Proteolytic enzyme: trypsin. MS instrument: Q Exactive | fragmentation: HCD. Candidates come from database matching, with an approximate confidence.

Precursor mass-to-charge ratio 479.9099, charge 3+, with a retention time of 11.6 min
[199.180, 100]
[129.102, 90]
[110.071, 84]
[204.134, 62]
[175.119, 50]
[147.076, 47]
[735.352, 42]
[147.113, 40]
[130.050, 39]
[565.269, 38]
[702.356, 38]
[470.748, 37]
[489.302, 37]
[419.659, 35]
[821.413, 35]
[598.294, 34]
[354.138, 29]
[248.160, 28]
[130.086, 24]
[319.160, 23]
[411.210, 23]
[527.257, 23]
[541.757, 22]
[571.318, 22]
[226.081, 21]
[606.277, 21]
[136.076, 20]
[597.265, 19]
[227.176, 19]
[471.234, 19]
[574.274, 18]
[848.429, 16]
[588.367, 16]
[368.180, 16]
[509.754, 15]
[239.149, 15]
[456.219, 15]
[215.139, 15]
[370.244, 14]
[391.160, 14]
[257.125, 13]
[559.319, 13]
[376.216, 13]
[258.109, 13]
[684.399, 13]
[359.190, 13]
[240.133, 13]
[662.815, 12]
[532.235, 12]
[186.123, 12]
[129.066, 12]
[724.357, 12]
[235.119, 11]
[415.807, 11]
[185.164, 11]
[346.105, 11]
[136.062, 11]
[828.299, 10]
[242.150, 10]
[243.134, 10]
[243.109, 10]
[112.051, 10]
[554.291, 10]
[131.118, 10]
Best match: IIESM[Oxidation]IHAAHN[Deamidated]GK
Est. probability: 99%
Chemical formula: C61H100N18O20S
Precursor error: -0.2 ppm
Intensity explained: 44%
Cleavages seen: 11 of 12
Marked peaks:
199.180  a2
129.102  y1-H2O
110.071  imm H
204.134  y2
735.352  y7
147.113  y1
598.294  y6
130.086  y1-NH3
319.160  y3
527.257  y5
541.757  y10^2+
606.277  y11^2+
227.176  b2
574.274  y11-CH4SO^2+
848.429  y8
368.180  y7^2+
509.754  y10-CH4SO^2+
456.219  y4
662.815  y12^2+
186.123  y2-H2O